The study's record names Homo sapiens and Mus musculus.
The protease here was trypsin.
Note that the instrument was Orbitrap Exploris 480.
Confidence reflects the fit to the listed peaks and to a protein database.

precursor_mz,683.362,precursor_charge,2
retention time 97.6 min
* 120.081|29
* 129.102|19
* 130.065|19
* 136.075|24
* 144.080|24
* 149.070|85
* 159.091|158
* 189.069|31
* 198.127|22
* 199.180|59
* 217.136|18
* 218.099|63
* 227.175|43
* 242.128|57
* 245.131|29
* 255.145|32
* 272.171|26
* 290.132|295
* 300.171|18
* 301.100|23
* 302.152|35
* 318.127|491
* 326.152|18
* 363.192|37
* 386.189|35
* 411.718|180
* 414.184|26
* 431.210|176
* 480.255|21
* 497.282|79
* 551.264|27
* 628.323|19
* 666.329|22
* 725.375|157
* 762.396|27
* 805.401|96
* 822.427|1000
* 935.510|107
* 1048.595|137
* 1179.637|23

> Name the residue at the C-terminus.
Arginine (R).

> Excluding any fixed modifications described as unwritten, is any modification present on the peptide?
No.

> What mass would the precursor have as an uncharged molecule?
A neutral mass of 1364.709 Da follows from (m/z − 1.00728) × 2.

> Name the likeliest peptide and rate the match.
WMLLPPMPQPR
Conf.: 0.99

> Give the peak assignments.
imm(W) at 159.091 | int. LL-CO at 199.180 | int. ML-CO at 217.136 | int. LL at 227.175 | int. ML at 245.131 | y2-NH3 at 255.145 | y2 at 272.171 | a2 at 290.132 | b2 at 318.127 | int. PPM at 326.152 | y6^2 at 363.192 | y7^2 at 411.718 | b3 at 431.210 | y4-NH3 at 480.255 | y4 at 497.282 | int. PPMPQ at 551.264 | y5 at 628.323 | y6 at 725.375 | y7-NH3 at 805.401 | y7 at 822.427 | y8 at 935.510 | y9 at 1048.595 | y10 at 1179.637

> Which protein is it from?
Kelch-like protein 11 (KLHL11, Q9NVR0, Homo sapiens), residues 641 to 651 (other genes whose proteins hold it: 1).

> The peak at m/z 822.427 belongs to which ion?
m/z 822.427 is labelled y7, which refers to the last 7 residues (PPMPQPR), charge 1+.